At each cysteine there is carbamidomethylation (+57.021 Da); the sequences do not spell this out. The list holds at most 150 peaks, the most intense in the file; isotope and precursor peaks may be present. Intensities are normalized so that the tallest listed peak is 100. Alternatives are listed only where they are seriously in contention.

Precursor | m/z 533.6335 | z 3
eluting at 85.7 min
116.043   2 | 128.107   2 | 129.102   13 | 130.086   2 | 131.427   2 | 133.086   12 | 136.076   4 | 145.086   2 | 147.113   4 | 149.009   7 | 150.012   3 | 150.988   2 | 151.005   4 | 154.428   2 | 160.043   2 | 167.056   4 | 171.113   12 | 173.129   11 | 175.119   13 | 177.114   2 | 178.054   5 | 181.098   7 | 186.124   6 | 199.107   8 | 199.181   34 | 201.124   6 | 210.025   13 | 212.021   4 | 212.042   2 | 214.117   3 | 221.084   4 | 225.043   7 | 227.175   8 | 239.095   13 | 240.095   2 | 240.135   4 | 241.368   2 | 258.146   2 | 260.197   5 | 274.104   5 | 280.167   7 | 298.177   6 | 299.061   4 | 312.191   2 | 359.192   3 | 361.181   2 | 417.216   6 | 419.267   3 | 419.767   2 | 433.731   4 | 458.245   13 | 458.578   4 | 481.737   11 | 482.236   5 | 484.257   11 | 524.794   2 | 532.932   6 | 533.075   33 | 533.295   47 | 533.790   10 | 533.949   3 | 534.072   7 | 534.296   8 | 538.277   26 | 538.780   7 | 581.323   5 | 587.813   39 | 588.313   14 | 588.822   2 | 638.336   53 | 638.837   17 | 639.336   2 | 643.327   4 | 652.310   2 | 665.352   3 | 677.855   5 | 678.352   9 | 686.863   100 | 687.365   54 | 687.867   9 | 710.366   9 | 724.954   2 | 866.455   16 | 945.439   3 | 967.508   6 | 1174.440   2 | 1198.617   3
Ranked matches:
* LIPTVIETTNRGER [0.99]
Modifications: none; Chemical formula: C68H119N21O23; Monoisotopic mass: 1597.8788 Da; Mass error: -0.1 ppm; Share of listed intensity explained: 59%; Bond coverage: 8 of 13; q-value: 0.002; From protein: ATP-dependent Clp protease proteolytic subunit (clpP, P63785); Protein positions: 3-16; Taxon: Staphylococcus aureus; Measured neutral mass: 1597.879 Da; Specificity: one end was not made by the enzyme; Residues the ladder does not order: T8-R11, G12-E13
Peak assignments: 175.119 y_1 | 361.181 y_3 | 181.098 y_3(2+) | 417.216 y_7(2+) | 481.737 y_8(2+) | 538.277 y_9(2+) | 587.813 y_10(2+) | 638.336 y_11(2+) | 686.863 y_12(2+) | 458.245 y_12(3+) | 227.175 b_2 | 945.439 y_8-17 | 677.855 y_12-18(2+) | 678.352 y_12-17(2+) | 199.181 a_2 | 171.113 int PT-28 | 173.129 int TV-28 | 199.107 int PT | 201.124 int TV | 280.167 int PTV-18 | 298.177 int PTV | 312.191 int IPT | 458.578 y_12(3+)+i | 482.236 y_8(2+)+i | 538.780 y_9(2+)+i | 588.313 y_10(2+)+i | 638.837 y_11(2+)+i | 639.336 y_11(2+)+2i | 687.365 y_12(2+)+i | 687.867 y_12(2+)+2i

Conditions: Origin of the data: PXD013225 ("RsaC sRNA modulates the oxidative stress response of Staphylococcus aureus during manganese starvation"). Taxon: Staphylococcus aureus. Conditions of this sample: material: cytoplasmic proteins; method: label-free nanoLC-MS/MS. enzyme=trypsin.